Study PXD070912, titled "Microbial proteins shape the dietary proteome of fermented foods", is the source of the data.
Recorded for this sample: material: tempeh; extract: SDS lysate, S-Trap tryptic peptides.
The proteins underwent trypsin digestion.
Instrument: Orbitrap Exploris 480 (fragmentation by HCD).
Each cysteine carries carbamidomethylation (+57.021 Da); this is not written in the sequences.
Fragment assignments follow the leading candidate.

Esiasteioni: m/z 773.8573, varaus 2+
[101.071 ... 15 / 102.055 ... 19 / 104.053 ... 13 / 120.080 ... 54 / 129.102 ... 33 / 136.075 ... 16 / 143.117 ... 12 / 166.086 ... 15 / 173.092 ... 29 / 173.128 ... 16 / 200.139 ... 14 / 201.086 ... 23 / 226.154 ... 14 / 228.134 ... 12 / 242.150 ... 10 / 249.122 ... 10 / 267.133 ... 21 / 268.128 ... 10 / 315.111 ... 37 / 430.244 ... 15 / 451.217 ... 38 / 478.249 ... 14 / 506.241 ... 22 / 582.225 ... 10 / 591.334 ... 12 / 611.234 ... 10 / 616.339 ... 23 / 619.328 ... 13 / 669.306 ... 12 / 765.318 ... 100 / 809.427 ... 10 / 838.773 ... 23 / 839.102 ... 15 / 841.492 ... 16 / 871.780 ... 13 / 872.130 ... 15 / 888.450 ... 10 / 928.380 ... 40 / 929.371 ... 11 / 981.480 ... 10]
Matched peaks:
y1 +F	166.086
y2 +T	267.133
y4 +PS	451.217
y7 +PGC	765.318
y8 +Y	928.380
b5	506.241
b6 +I	619.328
y2-H2O	249.122
a2	143.117
a5	478.249
a6	591.334
internal PGC	315.111
immonium M	104.053
immonium F	120.080
immonium Y	136.075
Suggested sequence: GIFGMIYPGCPSTF
Match probability: 0.90
Mods: only the fixed ones | Formula: C72H103N15O19S2 | Intensity explained: 52% | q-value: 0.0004 | Measured neutral mass: 1545.700 Da | Peptide ends: one end was not made by the enzyme | Order taken from the database: G1-M5, P8-C10, P11-S12